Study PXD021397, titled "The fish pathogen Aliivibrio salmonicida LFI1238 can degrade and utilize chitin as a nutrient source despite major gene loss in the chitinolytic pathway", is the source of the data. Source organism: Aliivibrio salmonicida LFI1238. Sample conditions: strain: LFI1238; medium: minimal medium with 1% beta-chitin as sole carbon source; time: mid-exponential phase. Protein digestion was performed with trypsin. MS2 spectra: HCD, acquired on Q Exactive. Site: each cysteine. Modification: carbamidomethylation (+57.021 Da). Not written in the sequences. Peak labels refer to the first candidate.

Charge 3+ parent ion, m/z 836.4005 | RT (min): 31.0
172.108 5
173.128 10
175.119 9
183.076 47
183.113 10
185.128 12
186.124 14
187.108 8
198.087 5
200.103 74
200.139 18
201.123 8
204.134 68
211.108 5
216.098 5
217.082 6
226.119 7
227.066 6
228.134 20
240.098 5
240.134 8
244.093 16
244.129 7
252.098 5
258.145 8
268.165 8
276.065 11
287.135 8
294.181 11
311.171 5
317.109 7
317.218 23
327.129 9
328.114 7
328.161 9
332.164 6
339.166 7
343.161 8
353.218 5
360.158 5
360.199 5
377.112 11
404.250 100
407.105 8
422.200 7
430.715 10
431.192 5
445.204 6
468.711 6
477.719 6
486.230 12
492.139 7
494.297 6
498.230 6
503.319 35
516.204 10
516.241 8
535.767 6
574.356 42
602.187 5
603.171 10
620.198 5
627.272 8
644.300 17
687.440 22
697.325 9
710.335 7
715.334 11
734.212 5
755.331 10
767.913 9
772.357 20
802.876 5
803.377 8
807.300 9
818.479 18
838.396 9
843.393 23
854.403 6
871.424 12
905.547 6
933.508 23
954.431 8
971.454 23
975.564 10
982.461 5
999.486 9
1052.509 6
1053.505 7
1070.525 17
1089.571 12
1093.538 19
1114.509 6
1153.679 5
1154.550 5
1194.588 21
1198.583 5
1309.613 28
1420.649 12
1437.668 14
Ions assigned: 404.250: y4 | 200.103: b2 | 204.134: y2 | 183.076: b2-NH3 | 574.356: y6 | 503.319: y5 | 1309.613: y12 | 317.218: y3 | 843.393: b8 | 933.508: y9 | 971.454: b9 | 687.440: y7 | 1194.588: y11 | 228.134: QV internal | 1093.538: y10 | 200.139: KA internal | 818.479: y8 | 1070.525: b10 | 644.300: b6 | 244.093: QD internal | 186.124: y2-H2O | 1437.668: y13 | 1420.649: y13-NH3 | 486.230: b9²⁺ | 185.128: LA internal | 377.112: DTC internal | 715.334: b7 | 276.065: CD internal | 183.113: SI-H2O internal | 516.204: b5 | 173.128: SI-CO internal | 697.325: b7-H2O | 328.161: AQQ internal | 627.272: b6-NH3 | 258.145: AVS internal | 187.108: y2-NH3 | 240.134: AVS-H2O internal | 287.135: b3 | 343.161: VQD internal | 201.123: SI internal | 407.105: CDM internal | 954.431: b9-NH3 | 1053.505: b10-NH3 | 317.109: SND internal | 710.335: y13-H2O²⁺ | 492.139: DTCD internal | 422.200: b8²⁺ | 244.129: DK internal | 217.082: DT internal | 1052.509: b10-H2O | 477.719: b9-NH3²⁺ | 535.767: b10²⁺ | 445.204: SNDK internal | 431.192: DMLA internal | 1198.583: b11 | 216.098: QS internal | 198.087: QS-H2O internal | 1154.550: y21²⁺ | 172.108: a2 | 360.158: DML internal
Best candidate: AQSNDKAQQVQDTCDMLAVSIGK
How sure: high
Mods: only the fixed ones | Molecular formula: C101H171N31O39S2 | Mass error: +0.2 ppm | Explained intensity: 76% | Protein's organism: Aliivibrio salmonicida | Order not fixed by the main ion series: A1-Q2, N4-D5, G22-K23